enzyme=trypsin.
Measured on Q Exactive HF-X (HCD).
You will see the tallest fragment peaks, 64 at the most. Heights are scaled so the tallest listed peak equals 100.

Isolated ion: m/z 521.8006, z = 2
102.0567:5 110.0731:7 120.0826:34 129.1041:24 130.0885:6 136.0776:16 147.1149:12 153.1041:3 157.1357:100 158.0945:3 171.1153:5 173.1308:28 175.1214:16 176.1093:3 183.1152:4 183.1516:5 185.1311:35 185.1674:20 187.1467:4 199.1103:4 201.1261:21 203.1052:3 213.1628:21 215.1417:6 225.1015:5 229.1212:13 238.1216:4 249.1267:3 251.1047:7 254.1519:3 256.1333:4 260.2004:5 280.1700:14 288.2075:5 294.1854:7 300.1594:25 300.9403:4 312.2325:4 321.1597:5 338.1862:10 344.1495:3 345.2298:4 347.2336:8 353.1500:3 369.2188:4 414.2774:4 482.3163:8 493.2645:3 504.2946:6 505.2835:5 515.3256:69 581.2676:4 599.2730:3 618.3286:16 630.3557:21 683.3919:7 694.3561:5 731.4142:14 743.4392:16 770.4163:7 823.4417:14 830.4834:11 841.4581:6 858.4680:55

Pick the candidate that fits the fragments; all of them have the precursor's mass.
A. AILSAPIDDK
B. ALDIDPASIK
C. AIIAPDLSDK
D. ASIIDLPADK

Option B. How many b and y ions match? 3 for A, 9 for B, 3 for C and 1 for D.

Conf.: 99%
Annotation: y1 at 147.1149, y2 at 260.2004, y3 at 347.2336, y5 at 515.3256, y6 at 630.3557, y7 at 743.4392, y8 at 858.4680, b2 at 185.1311, b3 at 300.1594, y1-H2O at 129.1041, y1-NH3 at 130.0885, a2 at 157.1357, int. SI-CO at 173.1308, int. SI-H2O at 183.1152, int. SI at 201.1261, int. LD at 229.1212, int. PAS-H2O at 238.1216, int. PAS at 256.1333, int. DID at 344.1495, int. PASI at 369.2188